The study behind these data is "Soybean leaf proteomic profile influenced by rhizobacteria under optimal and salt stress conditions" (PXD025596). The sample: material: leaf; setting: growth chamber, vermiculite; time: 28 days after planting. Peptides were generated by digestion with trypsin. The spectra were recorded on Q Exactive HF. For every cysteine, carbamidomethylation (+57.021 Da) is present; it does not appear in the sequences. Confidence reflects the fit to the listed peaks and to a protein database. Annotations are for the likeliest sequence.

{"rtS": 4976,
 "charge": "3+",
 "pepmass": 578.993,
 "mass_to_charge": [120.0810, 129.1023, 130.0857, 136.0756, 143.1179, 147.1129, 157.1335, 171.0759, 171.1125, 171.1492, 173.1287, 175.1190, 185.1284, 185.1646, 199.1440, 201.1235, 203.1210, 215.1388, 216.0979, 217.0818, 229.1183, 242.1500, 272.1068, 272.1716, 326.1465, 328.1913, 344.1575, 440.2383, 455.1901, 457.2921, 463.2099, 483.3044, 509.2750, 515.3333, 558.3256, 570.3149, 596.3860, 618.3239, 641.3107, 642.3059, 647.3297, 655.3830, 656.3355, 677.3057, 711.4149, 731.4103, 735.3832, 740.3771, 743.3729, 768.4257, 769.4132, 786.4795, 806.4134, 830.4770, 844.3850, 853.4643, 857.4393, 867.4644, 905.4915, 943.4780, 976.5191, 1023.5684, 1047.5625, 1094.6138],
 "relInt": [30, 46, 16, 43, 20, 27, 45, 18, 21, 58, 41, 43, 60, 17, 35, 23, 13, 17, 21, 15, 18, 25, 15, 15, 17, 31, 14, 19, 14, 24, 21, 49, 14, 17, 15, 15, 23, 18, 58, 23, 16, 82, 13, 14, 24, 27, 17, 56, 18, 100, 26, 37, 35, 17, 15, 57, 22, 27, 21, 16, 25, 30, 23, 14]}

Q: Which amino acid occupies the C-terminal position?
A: R (arginine).

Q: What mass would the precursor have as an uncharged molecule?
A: Neutral mass: 1733.957 Da; formula: (m/z − 1.00728) × 3.

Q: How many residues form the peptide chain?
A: 18 residues in total.

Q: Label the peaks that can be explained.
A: [(175.1190, "y1"), (440.2383, "y4"), (641.3107, "y6"), (740.3771, "y7"), (853.4643, "y8"), (1023.5684, "y10"), (1094.6138, "y11"), (185.1284, "b2"), (769.4132, "b9"), (157.1335, "a2"), (216.0979, "internal SGA"), (242.1500, "internal AGI"), (344.1575, "internal QSGA")]

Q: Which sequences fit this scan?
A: IAIQSGAAGIIVSNHGAR (prob. 99%)

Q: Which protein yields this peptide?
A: (S)-2-hydroxy-acid oxidase (LOC100170730, I1MJ29), residues 240 to 257 (not unique: other genes encoding it, 2).